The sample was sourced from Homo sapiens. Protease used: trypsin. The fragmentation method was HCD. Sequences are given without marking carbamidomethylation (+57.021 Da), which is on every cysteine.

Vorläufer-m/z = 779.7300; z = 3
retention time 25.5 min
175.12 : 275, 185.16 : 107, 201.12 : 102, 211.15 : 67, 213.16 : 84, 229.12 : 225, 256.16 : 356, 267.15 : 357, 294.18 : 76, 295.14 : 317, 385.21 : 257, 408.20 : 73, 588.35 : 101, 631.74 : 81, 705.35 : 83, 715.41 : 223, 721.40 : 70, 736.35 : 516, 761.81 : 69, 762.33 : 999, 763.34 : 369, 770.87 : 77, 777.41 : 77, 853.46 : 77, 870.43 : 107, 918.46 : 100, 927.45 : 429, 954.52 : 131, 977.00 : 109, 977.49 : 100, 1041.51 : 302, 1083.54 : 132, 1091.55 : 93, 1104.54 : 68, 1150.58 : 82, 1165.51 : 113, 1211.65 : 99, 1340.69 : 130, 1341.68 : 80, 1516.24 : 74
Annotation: y1 +R = 175.12, y5 = 588.35, y7 +HQ = 853.46, y8 +T = 954.52, y9 +E = 1083.54, y10 +K = 1211.65, y11 +E = 1340.69, y13^2 +NV = 777.41, y15^2 +GE = 870.43, y16^2 +N = 927.45, y17^2 +V = 977.00, y18^2 +E = 1041.51, b2 +[Carbamyl]-LV = 256.16, b3 +E = 385.21, y16-18^2 = 918.46
Peptide matches: {"[Carbamyl]-LVEVNGENVEKETHQQVVSR": "near certain"}
PTMs: carbamylation on the N-terminus | Elemental formula: C97H161N31O36 | Calculated monoisotopic mass: 2336.1721 Da | Backbone bonds with an ion: 12 of 19 | Protein: Na(+)/H(+) exchange regulatory cofactor NHE-RF1 (NHERF1, O14745) | Residues: 59-78